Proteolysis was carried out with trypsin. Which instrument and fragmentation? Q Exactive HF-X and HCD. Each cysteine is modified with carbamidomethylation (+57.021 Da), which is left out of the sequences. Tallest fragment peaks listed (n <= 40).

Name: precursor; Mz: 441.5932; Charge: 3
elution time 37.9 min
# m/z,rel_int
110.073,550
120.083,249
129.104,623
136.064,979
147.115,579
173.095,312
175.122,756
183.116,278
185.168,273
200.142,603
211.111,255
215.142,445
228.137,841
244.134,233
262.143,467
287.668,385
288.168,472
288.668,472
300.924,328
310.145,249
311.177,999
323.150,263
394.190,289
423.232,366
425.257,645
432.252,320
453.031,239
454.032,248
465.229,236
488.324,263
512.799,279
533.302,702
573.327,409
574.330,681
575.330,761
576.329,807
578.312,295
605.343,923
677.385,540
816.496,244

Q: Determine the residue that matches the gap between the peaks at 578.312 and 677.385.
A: The gap is 99.073, which matches valine (V), residue mass 99.068.

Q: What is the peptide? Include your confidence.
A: LGGAHAAVITAVS[+27.9949]K
Estimated confidence: very likely, 90%

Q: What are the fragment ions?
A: 605.34 (y13++) | 228.14 (b3+) | 533.30 (y5+) | 129.10 (y1-H2O+) | 200.14 (a3+) | 147.12 (y1+) | 110.07 (imm. H) | 677.39 (b8+) | 262.14 (y2+) | 432.25 (y4+) | 578.31 (b7+) | 512.80 (y10++) | 323.15 (int GGAH) | 816.50 (y8+) | 244.13 (y2-H2O+)

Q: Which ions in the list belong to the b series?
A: b3, b7 and b8.

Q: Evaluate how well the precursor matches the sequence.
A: The error is +16.9 ppm, given a calculated m/z of 441.5857.

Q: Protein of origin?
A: Alcohol dehydrogenase (adhP, A0A2X0PXZ1, Brochothrix thermosphacta), residues 228 to 241 (not unique: other genes encoding it, 1).